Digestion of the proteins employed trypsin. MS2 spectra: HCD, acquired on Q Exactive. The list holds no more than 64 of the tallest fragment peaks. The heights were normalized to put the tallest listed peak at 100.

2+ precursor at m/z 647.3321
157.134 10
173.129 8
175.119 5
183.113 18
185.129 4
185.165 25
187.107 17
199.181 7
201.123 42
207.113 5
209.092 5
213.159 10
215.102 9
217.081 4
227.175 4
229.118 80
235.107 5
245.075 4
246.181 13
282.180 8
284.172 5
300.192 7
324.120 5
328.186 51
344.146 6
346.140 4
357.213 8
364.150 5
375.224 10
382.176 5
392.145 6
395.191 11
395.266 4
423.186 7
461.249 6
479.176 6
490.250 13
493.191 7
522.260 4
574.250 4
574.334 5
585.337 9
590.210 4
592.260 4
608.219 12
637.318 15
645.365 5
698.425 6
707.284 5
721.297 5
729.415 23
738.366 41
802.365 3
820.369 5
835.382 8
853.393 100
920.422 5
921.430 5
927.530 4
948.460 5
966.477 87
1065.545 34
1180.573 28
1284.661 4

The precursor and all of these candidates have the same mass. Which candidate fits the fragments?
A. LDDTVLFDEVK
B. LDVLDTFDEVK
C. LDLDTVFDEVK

The answer is B. Ion types: b and y; matched: 8 for A, 11 for B and 7 for C.

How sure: 99%
Peak annotations: 246.18 y(2)+, 375.22 y(3)+, 490.25 y(4)+, 637.32 y(5)+, 738.37 y(6)+, 853.39 y(7)+, 966.48 y(8)+, 1065.55 y(9)+, 1180.57 y(10)+, 229.12 b(2)+, 328.19 b(3)+, 357.21 y(3)-H2O+, 835.38 y(7)-H2O+, 948.46 y(8)-H2O+, 201.12 a(2)+, 300.19 a(3)+, 185.17 internal VL-CO, 187.11 internal DV-CO, 213.16 internal VL, 215.10 internal DV, 217.08 internal DT, 245.08 internal DE, 344.15 internal DEV, 346.14 internal DTF-H2O, 364.15 internal DTF, 392.15 internal FDE, 479.18 internal DTFD, 493.19 internal TFDE